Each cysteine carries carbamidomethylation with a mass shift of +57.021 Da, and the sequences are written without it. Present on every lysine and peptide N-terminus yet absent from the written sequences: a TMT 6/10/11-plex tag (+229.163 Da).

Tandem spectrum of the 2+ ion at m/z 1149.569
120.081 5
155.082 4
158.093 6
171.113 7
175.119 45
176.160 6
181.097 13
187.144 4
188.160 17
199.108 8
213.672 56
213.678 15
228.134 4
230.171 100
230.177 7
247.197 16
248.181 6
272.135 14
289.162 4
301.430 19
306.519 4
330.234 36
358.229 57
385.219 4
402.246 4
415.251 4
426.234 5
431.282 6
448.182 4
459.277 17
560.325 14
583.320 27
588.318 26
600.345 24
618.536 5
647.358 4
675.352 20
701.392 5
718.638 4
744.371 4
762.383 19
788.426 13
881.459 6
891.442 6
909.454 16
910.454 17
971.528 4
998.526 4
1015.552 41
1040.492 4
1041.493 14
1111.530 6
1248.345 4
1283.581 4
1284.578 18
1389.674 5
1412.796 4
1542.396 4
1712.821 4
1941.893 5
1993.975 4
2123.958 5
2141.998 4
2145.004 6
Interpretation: QTESSFMAGDINSTPTLNR
Certainty: confident
Calculated monoisotopic mass: 2297.1161 Da; Explained intensity: 71%; Bonds covered: 15 of 18; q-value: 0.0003; Taxon: Mus musculus; Neutral mass: 2297.123 Da
What each peak is: imm F (120.081); y1-NH3 (158.093); TP-CO internal (171.113); y1 (175.119); TP-H2O internal (181.097); TP internal (199.108); IN internal (228.134); cleaved tag (230.171); y2-NH3 (272.135); y2 (289.162); a1 (330.234); b1 (358.229); y3-NH3 (385.219); y3 (402.246); PTLN internal (426.234); a2 (431.282); b2 (459.277); a3 (560.325); y5-NH3 (583.320); b3 (588.318); y5 (600.345); a4 (647.358); b4 (675.352); y6 (701.392); b5-H2O (744.371); b5 (762.383); y7 (788.426); a6 (881.459); b6-H2O (891.442); b6 (909.454); b6 M+1 (910.454); y9-NH3 (998.526); y9 (1015.552); b7 (1040.492); b8 (1111.530); b10 (1283.581); y13 (1389.674)

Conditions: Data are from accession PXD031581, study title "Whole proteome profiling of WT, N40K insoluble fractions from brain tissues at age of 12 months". Sample species: Mus musculus. Sample conditions: run type: fraction series; material: hippocampus; time: 12 months of age; extract: RIPA-insoluble fraction (8 M urea, 2% SDS); tmt mix: wild type and N40K transgenic; fraction: 34. Proteolytic enzyme: trypsin. Run on Q Exactive HF, fragmented with HCD.